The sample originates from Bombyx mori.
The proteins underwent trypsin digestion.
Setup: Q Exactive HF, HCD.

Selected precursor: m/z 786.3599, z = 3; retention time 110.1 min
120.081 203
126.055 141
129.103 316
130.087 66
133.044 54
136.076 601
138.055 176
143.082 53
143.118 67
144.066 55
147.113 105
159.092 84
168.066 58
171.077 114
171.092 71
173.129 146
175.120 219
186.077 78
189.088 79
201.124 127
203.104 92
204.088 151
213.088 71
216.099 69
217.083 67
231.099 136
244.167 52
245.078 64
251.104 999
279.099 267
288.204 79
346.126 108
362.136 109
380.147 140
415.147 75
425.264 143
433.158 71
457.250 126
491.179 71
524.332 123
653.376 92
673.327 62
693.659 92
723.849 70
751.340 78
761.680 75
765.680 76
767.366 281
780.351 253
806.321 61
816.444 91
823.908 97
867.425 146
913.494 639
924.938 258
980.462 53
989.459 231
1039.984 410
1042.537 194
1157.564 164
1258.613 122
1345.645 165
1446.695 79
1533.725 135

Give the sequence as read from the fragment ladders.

The precursor ion at m/z 786.3599 carries charge 3+, so its neutral mass is 2356.058 Da.

From a start of water plus a proton (19.018), the y ions read from the C-terminal end:
y1 175.120: +156.102 = R
y2 288.204: +113.084 = L/I
y3 425.264: +137.060 = H
y4 524.332: +99.068 = V
y5 653.376: +129.044 = E
y6 816.444: +163.068 = Y
y7 913.494: +97.050 = P
y8 1042.537: +129.043 = E
y9 1157.564: +115.027 = D
y10 1258.613: +101.049 = T
y11 1345.645: +87.032 = S
y12 1446.695: +101.050 = T
y13 1533.725: +87.030 = S
Spacing between the final y ion and MH+: 823.34 = a gap (residues unknown)

The b series is read from the N-terminus and starts from a proton (1.007):
b2 279.099: +278.092 = tentatively D + Y, or F + M, or M + M(+15.99), order unknown
b3 380.147: +101.048 = T

Between the cleavages of b 380.147 and y 1533.725, by the precursor mass: 444.20 = a gap (residues unknown)

Result: <gap 278.092>T<gap 444.20>STSTDEPYEVHLR, incomplete where a mass is shown. I and L are not distinguished.

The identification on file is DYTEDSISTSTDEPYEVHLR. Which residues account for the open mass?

278.092 Da is DY, whose residues add up to 278.090.
444.20 Da is EDSI, whose residues add up to 444.186.
Its calculated mass is 2356.034 Da, and the precursor gives 2356.058.

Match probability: 0.99
What each peak is: 175.120 is y1 | 288.204 is y2 | 425.264 is y3 | 524.332 is y4 | 653.376 is y5 | 816.444 is y6 | 913.494 is y7 | 457.250 is y7++ | 1042.537 is y8 | 1157.564 is y9 | 1258.613 is y10 | 1345.645 is y11 | 673.327 is y11++ | 1446.695 is y12 | 723.849 is y12++ | 1533.725 is y13 | 767.366 is y13++ | 823.908 is y14++ | 867.425 is y15++ | 924.938 is y16++ | 989.459 is y17++ | 1039.984 is y18++ | 693.659 is y18+++ | 279.099 is b2 | 380.147 is b3 | 980.462 is y17-H2O++ | 362.136 is b3-H2O | 491.179 is b4-H2O | 806.321 is b7-H2O | 251.104 is a2 | 780.351 is precursor-H2O+++ | 171.077 is internal ST-H2O | 173.129 is internal SI-CO | 189.088 is internal ST | 201.124 is internal SI | 203.104 is internal TE-CO | 213.088 is internal TE-H2O | 217.083 is internal TD | 231.099 is internal TE | 245.078 is internal ED | 346.126 is internal TED | 433.158 is internal TEDS | 136.076 is immonium Y